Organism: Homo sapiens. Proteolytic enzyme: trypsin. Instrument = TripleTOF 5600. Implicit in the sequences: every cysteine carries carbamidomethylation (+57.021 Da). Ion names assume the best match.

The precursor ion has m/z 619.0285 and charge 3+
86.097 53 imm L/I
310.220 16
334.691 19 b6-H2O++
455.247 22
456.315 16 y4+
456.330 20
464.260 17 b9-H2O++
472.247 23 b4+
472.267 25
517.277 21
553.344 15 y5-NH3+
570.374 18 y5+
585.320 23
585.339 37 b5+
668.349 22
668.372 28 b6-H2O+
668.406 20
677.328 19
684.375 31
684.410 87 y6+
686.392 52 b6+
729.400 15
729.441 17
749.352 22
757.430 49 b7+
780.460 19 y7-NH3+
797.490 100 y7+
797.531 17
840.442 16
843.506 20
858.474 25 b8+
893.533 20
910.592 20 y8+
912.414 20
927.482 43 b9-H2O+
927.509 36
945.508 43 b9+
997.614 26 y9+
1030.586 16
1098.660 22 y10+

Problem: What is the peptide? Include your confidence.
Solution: RESVLTATSILNNPIVK, 99%

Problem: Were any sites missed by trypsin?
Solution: Yes: after R1 (1 in all).

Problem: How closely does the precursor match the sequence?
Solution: The calculated m/z equals 619.0264; accordingly, the error equals +3.3 ppm.

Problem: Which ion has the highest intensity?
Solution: At m/z 797.490: y7+, corresponding to the last 7 residues (LNNPIVK), charge 1+.